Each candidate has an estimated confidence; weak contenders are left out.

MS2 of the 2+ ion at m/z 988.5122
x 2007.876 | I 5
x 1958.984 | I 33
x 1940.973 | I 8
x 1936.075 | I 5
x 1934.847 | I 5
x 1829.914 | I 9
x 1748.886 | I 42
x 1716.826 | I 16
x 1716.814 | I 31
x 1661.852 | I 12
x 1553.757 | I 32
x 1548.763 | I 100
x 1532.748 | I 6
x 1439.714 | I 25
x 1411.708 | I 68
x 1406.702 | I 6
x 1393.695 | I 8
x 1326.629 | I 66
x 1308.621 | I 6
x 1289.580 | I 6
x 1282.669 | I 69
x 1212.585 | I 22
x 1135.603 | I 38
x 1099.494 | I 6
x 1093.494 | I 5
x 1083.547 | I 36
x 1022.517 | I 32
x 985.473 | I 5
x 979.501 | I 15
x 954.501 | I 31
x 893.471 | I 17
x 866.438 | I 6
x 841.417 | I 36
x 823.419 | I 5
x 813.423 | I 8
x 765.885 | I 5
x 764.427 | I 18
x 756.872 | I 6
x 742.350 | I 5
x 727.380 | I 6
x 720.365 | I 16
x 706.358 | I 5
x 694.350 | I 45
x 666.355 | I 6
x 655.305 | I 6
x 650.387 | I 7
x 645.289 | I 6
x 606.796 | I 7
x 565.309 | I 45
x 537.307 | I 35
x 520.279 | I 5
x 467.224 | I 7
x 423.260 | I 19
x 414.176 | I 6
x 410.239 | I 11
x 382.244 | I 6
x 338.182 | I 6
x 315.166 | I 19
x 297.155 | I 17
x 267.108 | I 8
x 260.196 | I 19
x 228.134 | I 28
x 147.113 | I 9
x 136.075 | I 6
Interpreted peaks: {"y1+ +K": 147.113, "y2+ +L": 260.196, "y3+ +Y": 423.260, "y4+ +N": 537.307, "y5+ +I": 650.387, "y6+ +N": 764.427, "y7+ +E": 893.471, "y8+ +E": 1022.517, "y9+ +L": 1135.603, "y10+ +F": 1282.669, "y11+ +E": 1411.708, "y11++": 706.358, "y12+ +H": 1548.763, "y13+ +L": 1661.852, "y14+ +S": 1748.886, "b2+ +VQ": 228.134, "b3+ +S": 315.166, "b5+ +LH": 565.309, "b6+ +E": 694.350, "b7+ +F": 841.417, "b8+ +L": 954.501, "b9+ +E": 1083.547, "b10+ +E": 1212.585, "b10++": 606.796, "b11+ +N": 1326.629, "b12+ +I": 1439.714, "b12++": 720.365, "b13+ +N": 1553.757, "b14+ +Y": 1716.826, "b15+ +L": 1829.914, "y4-NH3+": 520.279, "y11-H2O+": 1393.695, "y12-H2O++": 765.885, "y14-NH3++": 866.438, "b3-H2O+": 297.155, "b4-H2O+": 410.239, "b11-H2O+": 1308.621, "b11-NH3++": 655.305, "a6+": 666.355, "a7+": 813.423, "prec-H2O++": 979.501, "internal HE": 267.108, "internal SLH": 338.182, "internal HEF": 414.176, "internal SLHE": 467.224, "immonium Y": 136.075}
Sequences that fit:
  VQSLHEFLEENINYLK	99%
Modifications: none; Calculated monoisotopic mass: 1975.0051 Da; Precursor mass error: +2.4 ppm; Share of listed intensity explained: 87%; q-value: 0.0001; Protein's organism: Staphylococcus aureus; Observed mass: 1975.010 Da

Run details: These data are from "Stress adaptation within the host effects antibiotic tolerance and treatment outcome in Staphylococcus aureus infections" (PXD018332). Derived from Staphylococcus aureus. Conditions of this sample: extract: insoluble protein fraction, trypsin digest. Proteins were digested with trypsin. Mass spectrometer used: Q Exactive.